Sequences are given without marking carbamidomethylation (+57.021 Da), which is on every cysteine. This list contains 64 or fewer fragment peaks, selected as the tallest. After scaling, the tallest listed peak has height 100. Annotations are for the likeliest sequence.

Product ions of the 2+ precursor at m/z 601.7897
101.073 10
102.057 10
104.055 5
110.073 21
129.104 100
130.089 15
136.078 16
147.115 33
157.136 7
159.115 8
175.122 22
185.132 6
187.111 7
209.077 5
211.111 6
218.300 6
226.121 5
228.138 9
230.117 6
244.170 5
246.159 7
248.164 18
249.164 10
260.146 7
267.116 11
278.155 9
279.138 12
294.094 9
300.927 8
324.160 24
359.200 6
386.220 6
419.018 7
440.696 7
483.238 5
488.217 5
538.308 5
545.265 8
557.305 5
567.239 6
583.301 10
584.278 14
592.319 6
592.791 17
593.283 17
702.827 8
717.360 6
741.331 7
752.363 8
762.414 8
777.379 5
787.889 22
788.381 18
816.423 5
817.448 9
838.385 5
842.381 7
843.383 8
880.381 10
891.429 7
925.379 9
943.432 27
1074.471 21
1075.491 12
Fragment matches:
  147.115 y1
  248.164 y2
  741.331 y6
  842.381 y7
  943.432 y8
  1074.471 y9
  260.146 b2
  129.104 y1-H2O
  130.089 y1-NH3
  359.200 y3-H2O
  102.057 immonium E
  104.055 immonium M
  843.383 y7 13C
Ranking:
1. KMTTCGFETK 0.99
PTMs: only the fixed ones
Chemical formula: C50H83N13O17S2
Theoretical neutral mass: 1201.5471 Da
Intensity explained: 36%
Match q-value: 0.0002
Neutral mass: 1201.565 Da

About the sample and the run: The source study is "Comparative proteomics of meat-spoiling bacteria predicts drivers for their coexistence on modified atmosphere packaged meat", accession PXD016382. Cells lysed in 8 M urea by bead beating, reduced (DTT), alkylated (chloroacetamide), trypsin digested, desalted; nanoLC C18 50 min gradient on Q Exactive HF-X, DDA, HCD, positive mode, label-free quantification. Recorded for this sample: material: bacterial cells; medium: meat simulation medium; time: exponential growth phase. Peptides were generated by digestion with trypsin. Spectra were acquired by HCD fragmentation; the instrument was Q Exactive HF-X.